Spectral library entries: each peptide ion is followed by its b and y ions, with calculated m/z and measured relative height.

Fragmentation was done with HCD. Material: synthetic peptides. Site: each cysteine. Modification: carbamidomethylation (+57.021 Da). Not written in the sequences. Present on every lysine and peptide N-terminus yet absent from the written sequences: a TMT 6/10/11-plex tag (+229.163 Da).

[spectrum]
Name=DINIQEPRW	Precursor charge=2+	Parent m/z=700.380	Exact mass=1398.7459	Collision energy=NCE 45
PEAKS
205.097/3 y1
345.197/84 b1
361.198/4 y2
458.251/64 y3
572.324/100 b3
587.294/2 y4
598.335/2 b8^2
685.408/26 b4
715.352/2 y5
813.467/18 b5
828.436/2 y6
942.509/9 b6
1039.562/1 b7
1055.563/11 y8

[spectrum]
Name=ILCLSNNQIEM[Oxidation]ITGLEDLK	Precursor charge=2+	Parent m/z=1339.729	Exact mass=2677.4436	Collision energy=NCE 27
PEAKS
343.254/28 b1
376.276/44 y1
456.338/22 b2
489.360/100 y2
604.387/33 y3
616.369/17 b3
729.453/33 b4
733.429/22 y4
816.485/17 b5
846.513/6 y5
903.535/39 y6
930.528/11 b6
1004.583/39 y7
1044.571/11 b7
1117.667/17 y8
1172.630/17 b8
1264.702/11 y9
1285.714/22 b9
1393.745/11 y10
1414.756/11 b10
1506.829/11 y11

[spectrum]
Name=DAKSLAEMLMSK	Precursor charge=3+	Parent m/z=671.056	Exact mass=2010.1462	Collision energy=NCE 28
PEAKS
297.678/2 y3^2
345.197/11 b1
376.276/18 y1
387.250/7 b3^2
416.234/2 b2
430.766/11 b4^2
463.308/46 y2
487.308/32 b5^2
522.826/39 b6^2
587.348/100 b7^2
594.348/65 y3
652.868/92 b8^2
707.432/38 y4
709.410/86 b9^2
773.492/1 b3
774.930/29 b10^2
798.467/4 y10^2
818.446/12 b11^2
833.985/21 y11^2
838.473/29 y5
860.524/1 b4
967.515/17 y6
973.608/3 b5
1038.552/17 y7
1044.645/3 b6
1151.637/4 y8
1173.688/8 b7
1238.669/5 y9
1304.728/4 b8
1417.812/4 b9
1548.853/2 b10

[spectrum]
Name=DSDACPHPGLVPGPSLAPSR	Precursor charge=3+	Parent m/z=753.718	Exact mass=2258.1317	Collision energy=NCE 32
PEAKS
175.119/2 y1
345.197/2 b1
359.204/4 y3
430.241/2 y4
441.246/12 y9^2
490.780/2 y10^2
506.721/35 b7^2
547.256/19 b3
555.248/4 b8^2
583.759/17 b9^2
618.293/12 b4
624.359/11 y13^2
640.301/47 b10^2
689.835/57 b11^2
727.410/4 y7
741.415/5 y15^2
766.872/2 b13^2
778.324/42 b5
784.431/5 y8
856.949/5 y17^2
875.377/4 b6
881.484/100 y9
950.975/3 b17^2
980.552/11 y10
1012.436/23 b7
1093.636/2 y11
1150.658/6 y12
1247.711/38 y13

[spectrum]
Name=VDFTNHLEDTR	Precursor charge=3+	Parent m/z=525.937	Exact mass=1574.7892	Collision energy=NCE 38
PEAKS
175.119/9 y1
276.167/100 y2
329.239/5 b1
385.693/4 y6^2
391.194/3 y3
444.266/17 b2
472.245/6 b6^2
520.236/9 y4
591.334/5 b3
633.320/10 y5
650.822/2 b9^2
692.382/5 b4
770.379/2 y6
806.425/13 b5

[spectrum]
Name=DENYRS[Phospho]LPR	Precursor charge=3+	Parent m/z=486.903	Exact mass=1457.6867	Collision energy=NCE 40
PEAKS
175.119/89 y1
272.172/94 y2
345.197/78 b1
385.256/43 y3
474.240/80 b2
537.726/4 b6^2
588.283/100 b3
751.346/28 b4

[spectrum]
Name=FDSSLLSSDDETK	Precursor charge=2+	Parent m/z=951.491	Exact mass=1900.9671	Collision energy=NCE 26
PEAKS
376.276/31 y1
377.239/23 b1
477.323/35 y2
492.266/100 b2
579.298/15 b3
606.366/82 y3
666.330/23 b4
721.393/64 y4
779.414/41 b5
836.420/12 y5
892.498/57 b6
923.452/30 y6
979.530/23 b7
1010.484/64 y7
1066.562/7 b8
1123.568/39 y8
1181.589/49 b9
1236.652/16 y9
1296.616/56 b10
1323.684/14 y10
1410.716/64 y11
1425.658/20 b11
1525.743/22 y12
1526.706/17 b12

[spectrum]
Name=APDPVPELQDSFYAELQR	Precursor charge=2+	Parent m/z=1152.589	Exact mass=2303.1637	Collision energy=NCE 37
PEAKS
175.119/9 y1
301.207/53 b1
303.178/2 y2
398.260/3 b2
416.262/11 y3
513.287/100 b3
545.304/3 y4
610.340/6 b4
616.341/3 y5
709.408/23 b5
779.405/4 y6
798.389/3 y13^2
926.473/4 y7
935.504/2 b7
1013.505/31 y8
1048.588/2 b8
1128.532/5 y9
1256.591/3 y10
1291.673/2 b10
1369.675/5 y11
1498.717/1 y12
1595.770/12 y13
1791.891/9 y15

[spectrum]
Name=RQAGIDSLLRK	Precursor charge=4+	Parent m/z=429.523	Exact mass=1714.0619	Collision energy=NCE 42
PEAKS
193.639/10 b1^2
257.669/5 b2^2
266.692/2 y2^2
293.187/2 b3^2
321.698/11 b4^2
323.234/2 y3^2
376.276/31 y1
378.240/7 b5^2
379.776/2 y4^2
386.271/15 b1
423.292/33 y5^2
435.753/100 b6^2
447.272/2 b10^3
479.269/33 b7^2
480.806/21 y6^2
535.811/7 b8^2
537.348/4 y7^2
565.858/9 y8^2
592.353/3 b9^2
642.388/4 b4
665.406/2 y10^2
755.473/1 b5
870.500/4 b6
957.531/3 b7

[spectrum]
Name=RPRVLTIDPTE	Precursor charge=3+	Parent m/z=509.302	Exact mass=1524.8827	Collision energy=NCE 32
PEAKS
148.060/8 y1
249.108/4 y2
346.161/8 y3
476.816/2 b6^2
533.358/4 b7^2
590.872/100 b8^2
639.398/5 b9^2
689.922/5 b10^2

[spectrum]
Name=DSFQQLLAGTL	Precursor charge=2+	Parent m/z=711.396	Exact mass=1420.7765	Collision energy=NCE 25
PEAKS
132.102/11 y1
233.150/39 y2
290.171/14 y3
361.208/17 y4
474.292/11 y5
579.298/17 b3
707.356/28 b4
835.415/94 b5
948.499/100 b6
1061.583/86 b7
1132.620/42 b8
1189.641/17 b9

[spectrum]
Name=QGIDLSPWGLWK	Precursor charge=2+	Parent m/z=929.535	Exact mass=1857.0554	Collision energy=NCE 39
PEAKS
358.229/38 b1
376.276/57 y1
415.250/32 b2
508.300/1 y6^2
528.334/21 b3
562.355/50 y2
643.361/100 b4
675.439/12 y3
732.461/27 y4
756.445/27 b5
843.477/40 b6
918.540/7 y5
940.530/2 b7
1015.593/42 y6
1102.625/13 y7
1126.609/5 b8
1183.631/8 b9
1215.709/11 y8
1296.715/6 b10
1330.736/5 y9
1482.794/1 b11
1500.841/3 y11

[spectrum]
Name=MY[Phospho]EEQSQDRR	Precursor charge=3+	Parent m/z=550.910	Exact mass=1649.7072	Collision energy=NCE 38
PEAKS
166.114/100 y2^2
175.119/26 y1
223.627/4 y3^2
287.656/3 y4^2
331.172/10 y5^2
331.220/11 y2
361.211/15 b1
395.202/19 y6^2
446.247/3 y3
459.723/13 y7^2
574.306/1 y4
604.240/21 b2
645.759/4 y9^2
661.338/2 y5
733.283/23 b3
738.805/11 b9^2
862.326/15 b4
990.384/4 b5
1320.502/6 b8